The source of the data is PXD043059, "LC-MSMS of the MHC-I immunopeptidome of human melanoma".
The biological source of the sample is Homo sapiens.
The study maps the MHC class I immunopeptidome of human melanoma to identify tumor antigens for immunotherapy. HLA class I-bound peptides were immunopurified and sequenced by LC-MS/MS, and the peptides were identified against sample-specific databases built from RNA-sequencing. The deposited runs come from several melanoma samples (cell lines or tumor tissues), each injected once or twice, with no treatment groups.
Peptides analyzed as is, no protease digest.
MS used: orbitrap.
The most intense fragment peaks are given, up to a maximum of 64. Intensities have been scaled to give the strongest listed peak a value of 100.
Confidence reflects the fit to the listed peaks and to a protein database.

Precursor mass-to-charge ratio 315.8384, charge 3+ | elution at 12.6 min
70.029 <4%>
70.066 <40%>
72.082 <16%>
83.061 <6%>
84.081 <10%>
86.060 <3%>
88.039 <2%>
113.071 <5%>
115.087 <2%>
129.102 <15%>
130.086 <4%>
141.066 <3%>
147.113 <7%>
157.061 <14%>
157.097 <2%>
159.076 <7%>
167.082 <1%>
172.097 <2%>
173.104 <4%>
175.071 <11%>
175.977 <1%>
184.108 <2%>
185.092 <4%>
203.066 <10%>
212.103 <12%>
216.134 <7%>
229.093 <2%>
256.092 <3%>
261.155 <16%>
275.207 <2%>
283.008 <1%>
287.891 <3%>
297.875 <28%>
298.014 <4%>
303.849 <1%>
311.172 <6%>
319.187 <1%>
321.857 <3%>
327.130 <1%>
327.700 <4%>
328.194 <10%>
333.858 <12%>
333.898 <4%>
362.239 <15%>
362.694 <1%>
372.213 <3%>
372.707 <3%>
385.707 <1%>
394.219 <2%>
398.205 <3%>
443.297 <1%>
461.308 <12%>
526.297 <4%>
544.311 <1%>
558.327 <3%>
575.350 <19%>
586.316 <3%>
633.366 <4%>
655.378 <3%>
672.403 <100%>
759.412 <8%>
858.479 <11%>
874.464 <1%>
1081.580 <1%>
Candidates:
1. ASDPNVSKK (almost certain)
Mods: none; Precursor mass error: +0.7 ppm; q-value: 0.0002; Protein match: FERM domain-containing protein 4A (FRMD4A, Q9P2Q2); Protein's organism: Homo sapiens; Order not fixed by the main ion series: none
Assignments:
70.066  imm. P
72.082  imm. V
84.081  imm. K-NH3
88.039  imm. D
129.102  y1-H2O
130.086  y1-NH3
141.066  b2-H2O
147.113  y1
159.076  b2
175.071  SD-CO internal
184.108  PN-CO internal
203.066  SD internal
212.103  PN internal
216.134  SK internal
256.092  b3-H2O
275.207  y2
311.172  PNV internal
327.130  DPN internal
327.700  y6-H2O²⁺
328.194  y6-NH3²⁺
362.239  y3
385.707  y7-NH3²⁺
394.219  y7²⁺
398.205  PNVS internal
443.297  y4-H2O
461.308  y4
526.297  PNVSK internal
558.327  y5-NH3
575.350  y5
655.378  y6-NH3
672.403  y6
874.464  y8